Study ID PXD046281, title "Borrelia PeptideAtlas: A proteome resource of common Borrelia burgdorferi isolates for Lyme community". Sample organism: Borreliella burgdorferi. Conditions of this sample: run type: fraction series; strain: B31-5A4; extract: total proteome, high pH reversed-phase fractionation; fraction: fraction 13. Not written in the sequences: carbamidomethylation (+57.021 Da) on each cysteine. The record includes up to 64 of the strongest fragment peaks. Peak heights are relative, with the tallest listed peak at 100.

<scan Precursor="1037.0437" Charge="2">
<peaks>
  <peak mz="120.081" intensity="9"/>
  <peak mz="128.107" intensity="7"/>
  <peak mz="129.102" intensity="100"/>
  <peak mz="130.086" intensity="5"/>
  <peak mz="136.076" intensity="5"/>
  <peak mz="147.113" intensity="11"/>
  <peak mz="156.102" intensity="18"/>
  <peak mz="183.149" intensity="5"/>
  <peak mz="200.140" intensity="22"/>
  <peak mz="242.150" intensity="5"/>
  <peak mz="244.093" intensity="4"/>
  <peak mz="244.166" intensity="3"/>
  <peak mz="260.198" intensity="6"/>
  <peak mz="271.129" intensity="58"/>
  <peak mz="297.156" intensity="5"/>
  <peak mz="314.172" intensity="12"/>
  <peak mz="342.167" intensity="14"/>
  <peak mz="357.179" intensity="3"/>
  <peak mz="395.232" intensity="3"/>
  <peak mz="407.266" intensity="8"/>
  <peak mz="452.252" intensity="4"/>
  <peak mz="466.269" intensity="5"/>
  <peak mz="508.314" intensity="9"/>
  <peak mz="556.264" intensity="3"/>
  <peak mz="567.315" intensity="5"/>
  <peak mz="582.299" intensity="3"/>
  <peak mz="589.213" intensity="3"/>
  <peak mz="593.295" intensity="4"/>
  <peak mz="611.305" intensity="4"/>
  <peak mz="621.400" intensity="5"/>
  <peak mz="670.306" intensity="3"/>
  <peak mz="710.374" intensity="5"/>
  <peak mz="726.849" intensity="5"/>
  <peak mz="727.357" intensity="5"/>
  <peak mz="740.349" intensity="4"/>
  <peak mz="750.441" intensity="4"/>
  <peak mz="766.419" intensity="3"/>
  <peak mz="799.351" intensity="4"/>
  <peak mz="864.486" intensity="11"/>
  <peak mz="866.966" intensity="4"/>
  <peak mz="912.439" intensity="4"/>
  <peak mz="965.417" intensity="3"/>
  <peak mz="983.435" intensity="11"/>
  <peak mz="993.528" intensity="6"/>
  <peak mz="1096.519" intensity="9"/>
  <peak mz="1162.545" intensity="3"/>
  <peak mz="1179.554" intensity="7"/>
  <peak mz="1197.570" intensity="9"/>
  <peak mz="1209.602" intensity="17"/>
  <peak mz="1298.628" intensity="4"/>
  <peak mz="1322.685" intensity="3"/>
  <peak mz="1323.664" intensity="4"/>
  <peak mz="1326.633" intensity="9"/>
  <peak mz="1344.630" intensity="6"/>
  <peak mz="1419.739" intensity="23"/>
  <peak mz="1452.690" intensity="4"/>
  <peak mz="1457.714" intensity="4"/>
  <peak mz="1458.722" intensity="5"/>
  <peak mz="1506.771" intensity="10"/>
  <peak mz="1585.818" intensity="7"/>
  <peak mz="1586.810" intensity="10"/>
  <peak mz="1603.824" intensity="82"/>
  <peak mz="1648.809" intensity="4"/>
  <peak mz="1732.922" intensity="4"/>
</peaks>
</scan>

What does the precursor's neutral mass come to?
Mass (neutral) 2072.073 Da, computed as (m/z − 1.00728) × 2.

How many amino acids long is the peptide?
Length: 18 residues.

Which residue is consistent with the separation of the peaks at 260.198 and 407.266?
The residue mass of phenylalanine (F) is 147.068, which matches the gap of 147.068.

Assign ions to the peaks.
147.113 y1 +K; 260.198 y2 +I; 407.266 y3 +F; 508.314 y4 +T; 621.400 y5 +L; 750.441 y6 +E; 993.528 y8 +EN; 1322.685 y11 +ISE; 1419.739 y12 +P; 710.374 y12²⁺; 1506.771 y13 +S; 1603.824 y14 +P; 156.102 b1 +[+42.0106]-L; 271.129 b2 +D; 342.167 b3 +A; 567.315 b5 +KP; 864.486 b8 +SPI; 1209.602 b11 +SEE; 1452.690 b13 +NE; 726.849 b13²⁺; 129.102 y1-H2O; 130.086 y1-NH3; 1585.818 y14-H2O; 1586.810 y14-NH3; 452.252 b4-H2O; 1648.809 b15-H2O; 128.107 a1; 314.172 a3; 200.140 int(AK); 244.093 int(EN); 357.179 int(NEL); 395.232 int(PSPI); 556.264 int(PISEE); 611.305 int(PSPISE); 670.306 int(PISEEN); 120.081 Imm-F; 727.357 b13²⁺ M+1

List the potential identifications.
[+42.0106]-LDAKPSPISEENELTFIK (prob. 99%)

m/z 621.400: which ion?
The peak at m/z 621.400 is y5: the last 5 residues (LTFIK), charge 1+.

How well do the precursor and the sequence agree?
The theoretical m/z is 1037.0412, which gives an error of +2.5 ppm.

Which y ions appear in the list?
y1, y2, y3, y4, y5, y6, y8, y11, y12, y13 and y14.

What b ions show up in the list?
b1, b2, b3, b5, b8, b11 and b13.